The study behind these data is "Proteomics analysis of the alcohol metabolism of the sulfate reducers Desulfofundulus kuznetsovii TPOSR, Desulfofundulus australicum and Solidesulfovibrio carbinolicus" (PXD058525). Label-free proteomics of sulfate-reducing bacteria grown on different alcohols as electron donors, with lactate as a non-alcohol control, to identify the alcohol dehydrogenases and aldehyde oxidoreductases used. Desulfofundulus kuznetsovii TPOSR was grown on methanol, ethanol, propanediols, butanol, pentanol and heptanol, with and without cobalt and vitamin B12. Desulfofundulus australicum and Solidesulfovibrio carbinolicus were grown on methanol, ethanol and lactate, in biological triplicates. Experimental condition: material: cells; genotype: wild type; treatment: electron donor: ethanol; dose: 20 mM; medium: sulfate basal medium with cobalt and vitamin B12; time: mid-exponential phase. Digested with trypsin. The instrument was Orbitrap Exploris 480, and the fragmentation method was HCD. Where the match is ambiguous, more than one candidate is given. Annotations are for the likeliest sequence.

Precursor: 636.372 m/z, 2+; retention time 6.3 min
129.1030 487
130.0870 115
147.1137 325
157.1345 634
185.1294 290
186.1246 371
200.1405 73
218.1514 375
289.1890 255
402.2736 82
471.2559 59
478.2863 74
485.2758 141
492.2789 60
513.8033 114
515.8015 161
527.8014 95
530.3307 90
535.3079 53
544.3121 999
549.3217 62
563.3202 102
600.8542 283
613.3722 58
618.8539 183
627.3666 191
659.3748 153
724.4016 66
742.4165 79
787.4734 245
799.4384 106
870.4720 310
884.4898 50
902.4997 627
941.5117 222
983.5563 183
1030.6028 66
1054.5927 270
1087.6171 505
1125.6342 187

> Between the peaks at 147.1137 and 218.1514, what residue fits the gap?
The gap is 71.0377, which matches alanine (A), residue mass 71.0371.

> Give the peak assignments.
544.3121: y10++
157.1345: a2
902.4997: y8
1087.6171: y10
129.1030: y1-H2O
218.1514: y2
186.1246: int(GK)
147.1137: y1
870.4720: b8
185.1294: b2
600.8542: y11++
1054.5927: b10
289.1890: y3
787.4734: y7
627.3666: p-H2O++
1125.6342: b11
983.5563: b9
515.8015: y9++
659.3748: y6
485.2758: b5
130.0870: y1-NH3
563.3202: b11++
527.8014: b10++
530.3307: y5
402.2736: y4
742.4165: b7
200.1405: y2-H2O
724.4016: b7-H2O
1030.6028: y9
492.2789: b9++
613.3722: b6
535.3079: y10-H2O++
884.4898: y8-H2O

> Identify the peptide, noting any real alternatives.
{"ALGKDKEQLAAK": 0.99}

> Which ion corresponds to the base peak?
m/z 544.3121 corresponds to y10++, i.e. the last 10 residues (GKDKEQLAAK), charge 2+.